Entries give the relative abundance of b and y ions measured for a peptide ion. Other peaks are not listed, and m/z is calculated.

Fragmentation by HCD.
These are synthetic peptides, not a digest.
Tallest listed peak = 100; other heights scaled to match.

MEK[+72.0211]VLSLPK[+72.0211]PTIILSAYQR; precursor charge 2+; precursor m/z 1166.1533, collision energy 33
    (175.1190 5) (y1)
    (261.0904 2) (b2)
    (461.2065 36) (b3)
    (466.2408 2) (y3)
    (537.2780 1) (y4)
    (560.2748 13) (b4)
    (624.3100 3) (y5)
    (673.3589 2) (b5)
    (737.3940 4) (y6)
    (760.3909 3) (b6)
    (850.4781 5) (y7)
    (963.5622 2) (y8)
    (1161.6626 20) (y10)
    (1458.8315 100) (y12)
    (1571.9155 10) (y13)
    (1658.9476 16) (y14)
    (1772.0316 10) (y15)

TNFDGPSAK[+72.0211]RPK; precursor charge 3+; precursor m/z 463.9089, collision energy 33
    (147.1128 18) (y1)
    (216.0979 38) (b2)
    (244.1656 22) (y2)
    (336.2136 4) (y5++)
    (363.1663 2) (b3)
    (379.7296 3) (y6++)
    (400.2667 16) (y3)
    (428.2560 49) (y7++)
    (456.7667 100) (y8++)
    (514.2802 31) (y9++)
    (587.8144 20) (y10++)
    (600.3828 29) (y4)
    (644.8359 3) (y11++)
    (671.4199 36) (y5)
    (758.4519 49) (y6)
    (855.5047 19) (y7)
    (912.5261 33) (y8)
    (1027.5531 17) (y9)

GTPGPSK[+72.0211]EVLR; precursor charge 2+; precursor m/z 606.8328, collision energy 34
    (159.0764 3) (b2)
    (175.1190 31) (y1)
    (288.2030 4) (y2)
    (387.2714 3) (y3)
    (450.7611 35) (y7++)
    (479.2718 13) (y8++)
    (516.3140 7) (y4)
    (527.7982 100) (y9++)
    (716.4301 5) (y5)
    (803.4622 11) (y6)
    (900.5149 25) (y7)
    (957.5364 35) (y8)
    (1054.5891 14) (y9)

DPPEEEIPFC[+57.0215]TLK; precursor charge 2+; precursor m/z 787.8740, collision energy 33
    (147.1128 6) (y1)
    (213.0870 22) (b2)
    (260.1969 3) (y2)
    (310.1397 10) (b3)
    (361.2445 4) (y3)
    (383.2018 1) (y6++)
    (439.1823 7) (b4)
    (521.2752 9) (y4)
    (568.2249 5) (b5)
    (668.3436 3) (y5)
    (681.8341 6) (y11++)
    (697.2675 8) (b6)
    (730.3605 17) (y12++)
    (765.3964 100) (y6)
    (810.3516 9) (b7)
    (878.4804 16) (y7)
    (1007.5230 11) (y8)
    (1136.5657 20) (y9)
    (1265.6083 13) (y10)
    (1362.6610 45) (y11)